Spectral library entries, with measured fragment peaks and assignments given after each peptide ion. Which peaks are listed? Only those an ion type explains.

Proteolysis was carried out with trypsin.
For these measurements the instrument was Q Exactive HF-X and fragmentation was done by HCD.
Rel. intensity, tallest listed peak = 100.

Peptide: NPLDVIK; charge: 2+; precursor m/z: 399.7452
> Ion at 129.104, int. 53 (y1-H2O)
> Ion at 130.088, int. 52 (y1-NH3)
> Ion at 147.115, int. 100 (y1)
> Ion at 184.111, int. 9 (a2)
> Ion at 260.200, int. 69 (y2)
> Ion at 326.174, int. 13 (PLD internal)
> Ion at 328.191, int. 12 (LDV internal)
> Ion at 342.723, int. 71 (y6^2+)
> Ion at 359.270, int. 17 (y3)
> Ion at 425.245, int. 19 (PLDV internal)
> Ion at 441.274, int. 9 (LDVI internal)
> Ion at 474.298, int. 74 (y4)
> Ion at 587.385, int. 31 (y5)
> Ion at 684.442, int. 15 (y6)
Est. probability: 99%